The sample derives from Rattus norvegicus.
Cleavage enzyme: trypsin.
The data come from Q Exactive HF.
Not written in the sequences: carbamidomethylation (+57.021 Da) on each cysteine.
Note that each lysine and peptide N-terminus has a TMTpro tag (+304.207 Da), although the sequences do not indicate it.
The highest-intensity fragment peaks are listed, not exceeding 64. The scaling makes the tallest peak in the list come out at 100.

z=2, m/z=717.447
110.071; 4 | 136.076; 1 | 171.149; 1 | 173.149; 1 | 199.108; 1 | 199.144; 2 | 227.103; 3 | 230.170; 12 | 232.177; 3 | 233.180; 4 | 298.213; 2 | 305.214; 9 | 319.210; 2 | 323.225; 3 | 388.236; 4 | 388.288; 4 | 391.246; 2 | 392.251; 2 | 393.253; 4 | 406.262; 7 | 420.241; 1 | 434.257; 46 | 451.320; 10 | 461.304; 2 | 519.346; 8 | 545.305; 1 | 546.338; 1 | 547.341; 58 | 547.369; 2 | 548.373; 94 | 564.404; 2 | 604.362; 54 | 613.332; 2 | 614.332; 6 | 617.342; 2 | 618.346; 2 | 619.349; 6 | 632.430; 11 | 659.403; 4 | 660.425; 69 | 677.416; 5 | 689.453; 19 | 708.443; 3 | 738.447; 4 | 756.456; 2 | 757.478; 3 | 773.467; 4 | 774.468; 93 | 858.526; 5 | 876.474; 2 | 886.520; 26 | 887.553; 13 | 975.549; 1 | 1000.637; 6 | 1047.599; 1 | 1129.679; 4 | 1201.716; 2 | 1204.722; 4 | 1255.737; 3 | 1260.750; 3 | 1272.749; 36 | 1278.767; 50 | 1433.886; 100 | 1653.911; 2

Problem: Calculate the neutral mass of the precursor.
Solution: The calculation (m/z − 1.00728) × 2 returns 1432.879 Da.

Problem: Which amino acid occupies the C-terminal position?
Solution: K (lysine).

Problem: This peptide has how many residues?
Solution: Residue count: 7.

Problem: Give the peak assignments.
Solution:
PE-CO internal	199.108
PE internal	227.103
intact tag	305.214
a1	406.262
b1	434.257
y1	451.320
a2	519.346
b2	547.341
y2	548.373
a3	632.430
y3-H2O	659.403
b3	660.425
y3	677.416
parent-H2O^2+	708.443
y4-H2O	756.456
b4	757.478
y4	774.468
a5	858.526
b5	886.520
y5	887.553
y6	1000.637
parent	1433.886

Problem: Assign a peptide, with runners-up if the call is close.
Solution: ELLPEPK
Certainty: 99%

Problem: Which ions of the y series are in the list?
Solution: y1, y2, y3, y4, y5 and y6.

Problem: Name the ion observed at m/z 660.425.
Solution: Identity of m/z 660.425: b3 - the first 3 residues (ELL), charge 1+.